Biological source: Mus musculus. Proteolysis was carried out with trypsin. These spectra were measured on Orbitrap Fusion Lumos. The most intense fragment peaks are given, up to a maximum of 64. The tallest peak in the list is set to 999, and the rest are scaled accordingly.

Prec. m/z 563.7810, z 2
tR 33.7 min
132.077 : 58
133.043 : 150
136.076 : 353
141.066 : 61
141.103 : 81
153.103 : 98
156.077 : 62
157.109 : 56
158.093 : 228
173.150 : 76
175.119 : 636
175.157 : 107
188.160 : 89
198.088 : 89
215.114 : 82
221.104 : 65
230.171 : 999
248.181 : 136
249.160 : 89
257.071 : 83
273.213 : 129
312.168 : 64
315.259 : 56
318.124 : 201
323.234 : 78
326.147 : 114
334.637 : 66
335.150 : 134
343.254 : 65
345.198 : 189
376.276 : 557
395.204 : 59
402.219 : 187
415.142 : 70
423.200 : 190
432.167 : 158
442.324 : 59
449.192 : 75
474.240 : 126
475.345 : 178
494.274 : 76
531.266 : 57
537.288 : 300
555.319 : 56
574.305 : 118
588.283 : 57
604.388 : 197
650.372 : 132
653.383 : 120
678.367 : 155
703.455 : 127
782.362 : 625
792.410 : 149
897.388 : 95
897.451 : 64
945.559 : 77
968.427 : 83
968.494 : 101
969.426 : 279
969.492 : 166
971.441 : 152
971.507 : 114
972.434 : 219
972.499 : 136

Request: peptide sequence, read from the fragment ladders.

The precursor, m/z 563.7810 with charge state 2+, has neutral mass 1125.547 Da.

y series read C-terminus first; origin at water plus a proton (19.018):
y1 175.119: +156.101 = R
y2 335.150: +160.031 = C(+57.02)
y3 449.192: +114.042 = N
y(n) 782.362: +333.170 = an unresolved gap
How far from the last y ion to MH+? 344.19 = D with the terminal +229.16

b-ion series, N-terminus onward, starting at 1.007 (a proton):
b1 345.198: +344.191 = D with the terminal +229.16
b2 402.219: +57.021 = G
b4 678.367: +276.148 = possibly L/I + Y (order not shown)
b5 792.410: +114.043 = N
From the end of the b ladder to the whole peptide (MH+, less water): 316.13 = possibly C(+57.02) + R (order not shown)

Putting the steps together: (+229.16)-DG<276.148>NC(+57.02)R. This is not a full sequence.

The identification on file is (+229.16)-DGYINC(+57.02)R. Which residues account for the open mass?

276.148: YI, 276.147 by calculation
The peptide's calculated mass is 1125.544 Da.

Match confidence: 98%
Matched peaks:
Imm-C(cam)	133.043
Imm-Y	136.076
y1-H2O	157.109
y1-NH3	158.093
y1	175.119
tag ion	230.171
y2-NH3	318.124
y2	335.150
b1	345.198
b2	402.219
y3-NH3	432.167
y3	449.192
a3	537.288
a4	650.372
b4	678.367
y6	782.362
b5	792.410